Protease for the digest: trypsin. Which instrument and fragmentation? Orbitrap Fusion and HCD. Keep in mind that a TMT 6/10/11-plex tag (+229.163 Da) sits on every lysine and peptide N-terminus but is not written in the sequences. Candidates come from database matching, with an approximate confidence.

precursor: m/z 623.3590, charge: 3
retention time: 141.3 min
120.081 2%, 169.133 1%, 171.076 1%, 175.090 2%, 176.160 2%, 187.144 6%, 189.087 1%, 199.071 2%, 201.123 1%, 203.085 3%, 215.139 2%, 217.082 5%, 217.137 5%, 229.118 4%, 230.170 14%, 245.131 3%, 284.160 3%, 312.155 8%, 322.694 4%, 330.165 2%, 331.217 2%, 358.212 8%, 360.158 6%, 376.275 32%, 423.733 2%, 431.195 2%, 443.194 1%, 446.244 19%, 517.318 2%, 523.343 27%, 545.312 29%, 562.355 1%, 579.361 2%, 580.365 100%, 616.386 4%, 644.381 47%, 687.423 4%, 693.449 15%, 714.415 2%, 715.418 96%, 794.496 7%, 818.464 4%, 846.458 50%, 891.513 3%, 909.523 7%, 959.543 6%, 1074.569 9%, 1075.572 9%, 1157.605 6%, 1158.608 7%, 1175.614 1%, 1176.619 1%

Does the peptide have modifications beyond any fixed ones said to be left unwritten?
No, there is none to report.

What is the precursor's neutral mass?
By the relation M = (m/z − 1.00728) × 3, M is 1867.055 Da.

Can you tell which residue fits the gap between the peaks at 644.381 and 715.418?
Between the peaks lies a gap of 71.037, matching alanine (A), for which the residue mass is 71.037.

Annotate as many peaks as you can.
376.28: y1+ +K
523.34: y2+ +F
580.37: y3+ +G
693.45: y4+ +L
794.50: y5+ +T
909.52: y6+ +D
331.22: b1+ +T
446.24: b2+ +D
545.31: b3+ +V
644.38: b4+ +V
715.42: b5+ +A
846.46: b6+ +M
959.54: b7+ +L
1074.57: b8+ +D
1175.61: b9+ +T
562.36: y3-H2O+
891.51: y6-H2O+
1157.61: b9-H2O+
517.32: a3+
616.39: a4+
687.42: a5+
818.46: a6+
175.09: int AM-CO
187.14: int TL-CO
189.09: int DT-CO
199.07: int DT-H2O
201.12: int LD-CO
203.09: int AM
215.14: int TL
217.08: int DT
217.14: int ML-CO
229.12: int LD
245.13: int ML
312.16: int LDT-H2O
330.17: int LDT
360.16: int MLD
431.20: int AMLD
120.08: imm. F
230.17: intact tag
1075.57: b8+ M+1
1158.61: b9-H2O+ M+1
1176.62: b9+ M+1

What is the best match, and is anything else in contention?
TDVVAMLDTLGFK
Certainty: 99%
Competing matches: -

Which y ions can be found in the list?
y1, y2, y3, y4, y5 and y6.

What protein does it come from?
Glycine cleavage system P protein (Gldc, Q9VH09), residues 47 to 59.

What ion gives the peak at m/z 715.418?
The identity of the m/z 715.418 peak is b5+: the first 5 residues (TDVVA), charge 1+.

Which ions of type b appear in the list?
b1, b2, b3, b4, b5, b6, b7, b8 and b9.